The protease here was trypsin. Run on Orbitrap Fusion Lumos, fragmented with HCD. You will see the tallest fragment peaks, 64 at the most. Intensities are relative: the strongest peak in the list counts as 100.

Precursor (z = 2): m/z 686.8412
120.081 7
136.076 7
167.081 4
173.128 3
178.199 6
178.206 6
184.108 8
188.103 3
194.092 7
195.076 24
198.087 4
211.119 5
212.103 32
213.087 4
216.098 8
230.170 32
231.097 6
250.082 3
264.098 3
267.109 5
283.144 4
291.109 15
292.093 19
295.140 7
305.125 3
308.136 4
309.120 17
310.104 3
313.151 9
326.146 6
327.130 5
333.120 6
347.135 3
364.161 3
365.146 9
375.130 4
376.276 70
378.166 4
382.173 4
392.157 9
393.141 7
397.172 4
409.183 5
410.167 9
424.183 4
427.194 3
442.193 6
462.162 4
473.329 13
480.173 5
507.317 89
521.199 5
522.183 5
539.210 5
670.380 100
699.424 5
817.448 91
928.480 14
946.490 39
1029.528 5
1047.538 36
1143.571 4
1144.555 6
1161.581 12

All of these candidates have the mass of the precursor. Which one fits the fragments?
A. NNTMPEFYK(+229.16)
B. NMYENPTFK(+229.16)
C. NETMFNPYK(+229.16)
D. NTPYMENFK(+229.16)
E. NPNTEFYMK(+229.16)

Candidate E. Matching the b and y ions to the spectrum gives 1 for A, 1 for B, 1 for C, 3 for D and 10 for E.

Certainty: 0.99
Fragment assignments: 376.276 [y1 +K(+229.16)], 507.317 [y2 +M], 670.380 [y3 +Y], 817.448 [y4 +F], 946.490 [y5 +E], 1047.538 [y6 +T], 1161.581 [y7 +N], 212.103 [b2 +NP], 326.146 [b3 +N], 427.194 [b4 +T], 928.480 [y5-18], 1029.528 [y6-18], 1143.571 [y7-18], 1144.555 [y7-17], 194.092 [b2-18], 195.076 [b2-17], 308.136 [b3-18], 309.120 [b3-17], 409.183 [b4-18], 410.167 [b4-17], 539.210 [b5-17], 184.108 [a2], 188.103 [internal NT-28], 198.087 [internal NT-18], 213.087 [internal TE-18], 216.098 [internal NT], 231.097 [internal TE], 295.140 [internal PNT-18], 313.151 [internal PNT], 378.166 [internal TEF], 442.193 [internal PNTE], 120.081 [Imm-F], 136.076 [Imm-Y], 230.170 [whole tag]